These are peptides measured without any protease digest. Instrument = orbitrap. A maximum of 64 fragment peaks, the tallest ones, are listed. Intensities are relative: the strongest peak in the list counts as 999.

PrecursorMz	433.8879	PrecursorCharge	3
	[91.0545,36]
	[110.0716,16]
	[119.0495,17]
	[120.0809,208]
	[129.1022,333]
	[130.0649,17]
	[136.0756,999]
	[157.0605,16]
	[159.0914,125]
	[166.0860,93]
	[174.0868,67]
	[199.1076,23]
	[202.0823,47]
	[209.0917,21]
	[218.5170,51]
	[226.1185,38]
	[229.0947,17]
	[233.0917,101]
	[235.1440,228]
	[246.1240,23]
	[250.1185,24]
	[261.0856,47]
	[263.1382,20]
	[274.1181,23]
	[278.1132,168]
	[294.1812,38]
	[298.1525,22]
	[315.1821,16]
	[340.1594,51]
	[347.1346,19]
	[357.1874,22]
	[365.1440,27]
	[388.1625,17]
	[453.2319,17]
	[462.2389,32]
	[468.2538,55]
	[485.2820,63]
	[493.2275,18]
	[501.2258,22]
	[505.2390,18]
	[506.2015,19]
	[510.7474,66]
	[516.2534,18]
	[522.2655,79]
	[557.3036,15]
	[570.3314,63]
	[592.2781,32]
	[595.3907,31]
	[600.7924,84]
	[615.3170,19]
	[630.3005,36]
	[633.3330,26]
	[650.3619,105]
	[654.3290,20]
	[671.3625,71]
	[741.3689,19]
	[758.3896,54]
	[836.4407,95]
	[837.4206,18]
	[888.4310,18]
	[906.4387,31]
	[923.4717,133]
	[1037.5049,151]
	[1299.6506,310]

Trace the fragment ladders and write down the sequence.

The precursor is at m/z 433.8879, its charge is 3+, and its neutral mass is 1298.642 Da.

Reading the y ions from the C-terminus, with water plus a proton (19.018) as the start:
y1 166.0860: +147.0682 = F
y2 294.1812: +128.0952 = K
y4 522.2655: +228.0843 = possibly M + P, or N + N
y5 650.3619: +128.0964 = K
y6 836.4407: +186.0788 = W
y7 923.4717: +87.0310 = S
y8 1037.5049: +114.0332 = N
Gap between the last y ion and the whole peptide (MH+): 262.14 = possibly V + Y

Result: [gap 262.14]NSWK[gap 228.0843]KF, incomplete where a mass is shown.

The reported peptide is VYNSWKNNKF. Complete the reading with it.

262.14 = VY (calculated 262.132)
228.0843 = NN (calculated 228.086)
Total: 1298.641 Da calculated, 1298.642 Da from the precursor.

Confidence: very high
Peak assignments:
ion	m/z
y1	166.0860
y2	294.1812
y4	522.2655
y5	650.3619
y6	836.4407
y7	923.4717
y7(2+)	462.2389
y8	1037.5049
y9(2+)	600.7924
b2	263.1382
y4-NH3	505.2390
y5-NH3	633.3330
y7-NH3	906.4387
y7-H2O(2+)	453.2319
y8-NH3(2+)	510.7474
y9-NH3(2+)	592.2781
a2	235.1440
parent	1299.6506
internal NS-CO	174.0868
internal NS	202.0823
internal NN	229.0947
internal SW-CO	246.1240
internal YN-CO	250.1185
internal SW	274.1181
internal YN	278.1132
internal WK	315.1821
internal YNS-H2O	347.1346
internal KNN	357.1874
internal YNS	365.1440
internal NSW	388.1625
internal KNNK	485.2820
internal NSWK	516.2534
immonium F	120.0809
immonium Y	136.0756
immonium W	159.0914